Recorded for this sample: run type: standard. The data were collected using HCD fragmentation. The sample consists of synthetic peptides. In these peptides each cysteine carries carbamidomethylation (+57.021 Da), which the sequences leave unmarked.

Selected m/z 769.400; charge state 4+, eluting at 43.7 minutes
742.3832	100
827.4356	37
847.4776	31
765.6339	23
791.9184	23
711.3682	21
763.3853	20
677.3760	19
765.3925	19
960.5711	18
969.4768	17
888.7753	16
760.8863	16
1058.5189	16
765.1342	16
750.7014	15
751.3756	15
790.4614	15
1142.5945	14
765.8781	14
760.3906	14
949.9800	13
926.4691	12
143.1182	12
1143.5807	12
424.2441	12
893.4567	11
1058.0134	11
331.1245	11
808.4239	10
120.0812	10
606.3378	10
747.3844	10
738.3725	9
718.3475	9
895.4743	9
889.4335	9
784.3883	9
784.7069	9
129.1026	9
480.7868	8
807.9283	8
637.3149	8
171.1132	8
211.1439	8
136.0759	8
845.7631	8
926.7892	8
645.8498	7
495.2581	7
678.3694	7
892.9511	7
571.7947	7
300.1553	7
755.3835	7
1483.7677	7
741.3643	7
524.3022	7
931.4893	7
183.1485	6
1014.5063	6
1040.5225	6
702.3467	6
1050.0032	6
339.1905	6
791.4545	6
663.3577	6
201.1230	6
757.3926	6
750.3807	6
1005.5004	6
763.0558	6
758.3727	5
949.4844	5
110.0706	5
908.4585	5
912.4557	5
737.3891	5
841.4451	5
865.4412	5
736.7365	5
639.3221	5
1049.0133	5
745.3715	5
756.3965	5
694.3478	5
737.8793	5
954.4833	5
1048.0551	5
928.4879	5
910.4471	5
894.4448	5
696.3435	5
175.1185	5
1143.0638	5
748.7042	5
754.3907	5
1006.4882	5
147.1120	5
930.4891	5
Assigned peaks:
110.0706,H immonium
143.1182,internal-VA-28
171.1132,internal-VA
175.1185,y1
183.1485,internal-PL-28
201.1230,internal-IS
211.1439,internal-PL
331.1245,internal-SEN
339.1905,b6^2+
424.2441,b8^2+
480.7868,b9^2+
495.2581,y12^3+
524.3022,b10^2+
571.7947,y9^2+
606.3378,b5
637.3149,y10^2+
645.8498,b12^2+
677.3760,b6
711.3682,b13^2+
737.8793,b14-18^2+
738.3725,b14-17^2+
742.3832,y12^2+
765.1342,precursor-17^4+
790.4614,b7
791.9184,y13^2+
827.4356,y14^2+
847.4776,b8
892.9511,y15^2+
893.4567,y15^2+ isotope
930.4891,y7
949.9800,y16^2+
960.5711,b9
1005.5004,y17-18^2+
1014.5063,y17^2+
1049.0133,y18-18^2+
1058.0134,y18^2+
1058.5189,y18^2+ isotope
1142.5945,y9
1143.0638,y20^2+
1483.7677,y12
Candidates, best first:
1. HIQQVALGISENMAVPLMPDQQEEKLR (confidence 99%)
Molecular formula: C132H220N38O42S2 | Calculated mass: 3073.5689 Da | Intensity explained: 52% | Cleavages seen: 15 of 26 | Order not fixed by the main ion series: H1-V5, P16-L17, P19-D20, Q21-L26